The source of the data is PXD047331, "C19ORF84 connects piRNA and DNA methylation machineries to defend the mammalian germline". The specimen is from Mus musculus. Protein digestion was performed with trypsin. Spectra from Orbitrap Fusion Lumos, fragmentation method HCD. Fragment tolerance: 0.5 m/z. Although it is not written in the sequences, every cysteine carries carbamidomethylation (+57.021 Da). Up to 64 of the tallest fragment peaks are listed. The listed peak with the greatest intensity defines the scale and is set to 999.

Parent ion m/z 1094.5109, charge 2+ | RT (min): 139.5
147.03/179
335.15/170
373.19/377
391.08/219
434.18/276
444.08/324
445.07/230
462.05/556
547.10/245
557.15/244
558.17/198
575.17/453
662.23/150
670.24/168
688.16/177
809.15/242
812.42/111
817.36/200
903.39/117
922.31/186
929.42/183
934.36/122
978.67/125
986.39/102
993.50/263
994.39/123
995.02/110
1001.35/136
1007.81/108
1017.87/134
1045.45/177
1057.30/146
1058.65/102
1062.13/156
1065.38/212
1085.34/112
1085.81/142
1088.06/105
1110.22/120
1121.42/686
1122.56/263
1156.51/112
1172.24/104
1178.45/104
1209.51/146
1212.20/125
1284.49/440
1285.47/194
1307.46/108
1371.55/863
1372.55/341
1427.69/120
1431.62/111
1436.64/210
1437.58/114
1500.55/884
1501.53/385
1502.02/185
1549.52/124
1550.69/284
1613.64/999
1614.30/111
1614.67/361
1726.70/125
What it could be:
1) ENM[Oxidation]AIIESYGAALM[Oxidation]EVVCR (confidence 0.99)
Mods: oxidation on M3 and oxidation on M14; Molecular formula: C91H150N24O32S3; Precursor mass error: +2.8 ppm; Share of listed intensity explained: 63%; Bond coverage: 13 of 18; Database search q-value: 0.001; Source protein: MKIAA0225 protein (Nup205, Q6ZQG1); Location: 1524-1542; Protein's organism: Mus musculus; Precursor neutral mass: 2187.007 Da
Fragment assignments:
m/z 335.15: y_2
m/z 391.08: b_3
m/z 434.18: y_3
m/z 444.08: b_4-H2O
m/z 462.05: b_4
m/z 547.10: a_5
m/z 557.15: b_5-H2O
m/z 575.17: b_5
m/z 662.23: y_5
m/z 670.24: b_6-H2O
m/z 688.16: b_6
m/z 809.15: y_6
m/z 817.36: b_7
m/z 922.31: y_7
m/z 993.50: y_8
m/z 994.39: y_8 iso1
m/z 1085.34: prec-H2O^2
m/z 1121.42: y_10
m/z 1122.56: y_10 iso1
m/z 1178.45: b_11-NH3
m/z 1284.49: y_11
m/z 1285.47: y_11 iso1
m/z 1371.55: y_12
m/z 1372.55: y_12 iso1
m/z 1500.55: y_13
m/z 1501.53: y_13 iso1
m/z 1613.64: y_14
m/z 1726.70: y_15